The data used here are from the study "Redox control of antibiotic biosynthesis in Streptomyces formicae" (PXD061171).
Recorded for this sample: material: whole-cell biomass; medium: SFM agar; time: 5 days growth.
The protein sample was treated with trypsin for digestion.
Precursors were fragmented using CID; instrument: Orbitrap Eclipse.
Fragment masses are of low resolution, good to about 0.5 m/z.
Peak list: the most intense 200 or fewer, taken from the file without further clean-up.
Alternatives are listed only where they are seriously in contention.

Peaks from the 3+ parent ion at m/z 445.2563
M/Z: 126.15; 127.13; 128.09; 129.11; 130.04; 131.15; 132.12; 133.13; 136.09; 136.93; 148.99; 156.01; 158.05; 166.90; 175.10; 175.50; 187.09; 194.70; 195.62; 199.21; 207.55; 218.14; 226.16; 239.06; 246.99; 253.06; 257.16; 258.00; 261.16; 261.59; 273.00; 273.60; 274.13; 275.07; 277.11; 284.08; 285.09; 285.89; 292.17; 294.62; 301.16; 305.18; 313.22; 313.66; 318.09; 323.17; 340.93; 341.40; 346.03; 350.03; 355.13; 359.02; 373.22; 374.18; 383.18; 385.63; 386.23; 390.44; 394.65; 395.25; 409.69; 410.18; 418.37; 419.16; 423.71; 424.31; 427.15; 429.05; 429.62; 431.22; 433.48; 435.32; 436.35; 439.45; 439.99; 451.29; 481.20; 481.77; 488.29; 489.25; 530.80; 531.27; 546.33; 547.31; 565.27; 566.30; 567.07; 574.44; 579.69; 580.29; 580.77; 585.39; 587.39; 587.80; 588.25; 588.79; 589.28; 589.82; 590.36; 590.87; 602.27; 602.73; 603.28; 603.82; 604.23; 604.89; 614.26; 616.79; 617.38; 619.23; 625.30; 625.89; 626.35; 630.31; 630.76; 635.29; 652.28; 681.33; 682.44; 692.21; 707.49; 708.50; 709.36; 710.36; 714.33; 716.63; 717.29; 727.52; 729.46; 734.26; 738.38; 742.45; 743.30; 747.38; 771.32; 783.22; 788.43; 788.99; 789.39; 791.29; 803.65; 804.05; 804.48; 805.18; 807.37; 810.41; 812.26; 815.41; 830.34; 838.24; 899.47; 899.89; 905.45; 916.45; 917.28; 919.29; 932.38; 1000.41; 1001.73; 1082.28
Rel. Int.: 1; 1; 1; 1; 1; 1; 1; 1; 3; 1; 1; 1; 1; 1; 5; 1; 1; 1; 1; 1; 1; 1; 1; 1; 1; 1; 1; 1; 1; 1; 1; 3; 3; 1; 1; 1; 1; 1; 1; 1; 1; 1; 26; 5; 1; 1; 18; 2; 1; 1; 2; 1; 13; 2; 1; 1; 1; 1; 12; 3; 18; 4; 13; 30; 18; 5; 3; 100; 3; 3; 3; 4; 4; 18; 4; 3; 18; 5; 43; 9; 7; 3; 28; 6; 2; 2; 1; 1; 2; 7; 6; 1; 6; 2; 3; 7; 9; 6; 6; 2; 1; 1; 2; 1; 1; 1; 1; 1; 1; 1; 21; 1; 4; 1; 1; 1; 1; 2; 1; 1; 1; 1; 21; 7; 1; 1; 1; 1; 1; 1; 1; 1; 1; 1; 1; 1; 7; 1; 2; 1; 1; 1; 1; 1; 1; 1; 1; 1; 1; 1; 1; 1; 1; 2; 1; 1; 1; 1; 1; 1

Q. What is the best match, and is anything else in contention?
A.
1. [+304.2071]-LQYHDVVR (very strong)

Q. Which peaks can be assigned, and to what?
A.
136.09 imm Y
175.10 y1
274.13 y2
313.22 y5 2+
373.22 y3
374.18 y3 iso1
394.65 y6 2+
418.37 b1
423.71 b4 2+
439.45 parent-H2O 3+
481.20 b5 2+
488.29 y4
489.25 y4 iso1
530.80 b6 2+
546.33 b2
547.31 b2 iso1
580.29 b7 2+
625.30 y5
709.36 b3
710.36 b3 iso1
788.43 y6

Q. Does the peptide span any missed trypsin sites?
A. It has none.

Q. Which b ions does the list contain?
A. b1, b2, b3, b4, b5, b6 and b7.